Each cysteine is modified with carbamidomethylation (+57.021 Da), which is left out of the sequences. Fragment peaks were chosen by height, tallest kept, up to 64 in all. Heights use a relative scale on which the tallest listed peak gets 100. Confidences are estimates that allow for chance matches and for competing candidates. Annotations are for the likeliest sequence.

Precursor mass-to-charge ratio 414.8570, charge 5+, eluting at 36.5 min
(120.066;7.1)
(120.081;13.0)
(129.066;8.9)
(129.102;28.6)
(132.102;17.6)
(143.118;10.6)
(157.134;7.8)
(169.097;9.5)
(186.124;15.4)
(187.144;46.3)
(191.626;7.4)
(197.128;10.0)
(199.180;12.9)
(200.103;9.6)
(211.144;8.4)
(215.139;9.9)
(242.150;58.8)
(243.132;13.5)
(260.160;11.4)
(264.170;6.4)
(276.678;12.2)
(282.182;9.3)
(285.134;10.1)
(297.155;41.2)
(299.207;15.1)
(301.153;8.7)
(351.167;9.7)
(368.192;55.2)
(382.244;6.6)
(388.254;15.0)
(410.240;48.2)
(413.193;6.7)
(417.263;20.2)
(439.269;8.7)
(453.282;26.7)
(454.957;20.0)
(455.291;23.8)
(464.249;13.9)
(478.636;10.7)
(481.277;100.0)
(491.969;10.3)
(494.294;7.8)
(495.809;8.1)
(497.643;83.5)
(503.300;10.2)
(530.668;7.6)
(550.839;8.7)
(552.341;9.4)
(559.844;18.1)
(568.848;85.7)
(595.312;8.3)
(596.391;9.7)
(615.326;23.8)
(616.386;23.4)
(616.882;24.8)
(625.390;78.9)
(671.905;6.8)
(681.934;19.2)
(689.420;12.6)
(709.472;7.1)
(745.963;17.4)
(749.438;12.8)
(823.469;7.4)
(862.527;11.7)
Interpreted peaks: 132.102 (y1 +L); 260.160 (y2 +Q); 388.254 (y3 +K); 568.848 (y10 2+); 625.390 (y11 2+ +I); 417.263 (y11 3+); 681.934 (y12 2+ +I); 454.957 (y12 3+); 478.636 (y13 3+ +A); 745.963 (y14 2+ +G); 497.643 (y14 3+); 530.668 (y15 3+ +V); 211.144 (b2 +IP); 282.182 (b3 +A); 410.240 (b4 +Q); 481.277 (b5 +A); 242.150 (y2-H2O); 243.132 (y2-NH3); 616.882 (y11-NH3 2+); 264.170 (b3-H2O); 464.249 (b5-NH3); 382.244 (a4); 453.282 (a5); 129.066 (internal GA); 169.097 (internal PA); 186.124 (internal GK); 200.103 (internal AQ); 297.155 (internal PAQ); 299.207 (internal IGK); 368.192 (internal PAQA); 455.291 (y12 3+ iso1)
Suggested sequence: IPAQAVGAIIGKKGQHIKQL 0.99
Modifications: none
Molecular formula: C94H164N28O24
Monoisotopic mass: 2069.2473 Da
Precursor error: +0.6 ppm
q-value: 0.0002

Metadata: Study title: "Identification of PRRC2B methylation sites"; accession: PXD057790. The biological material was derived from Homo sapiens. Experimental condition: strain: HEK 293T; extract: chymotrypsin digest. Proteolytic enzyme: chymotrypsin. Measured on Q Exactive (HCD).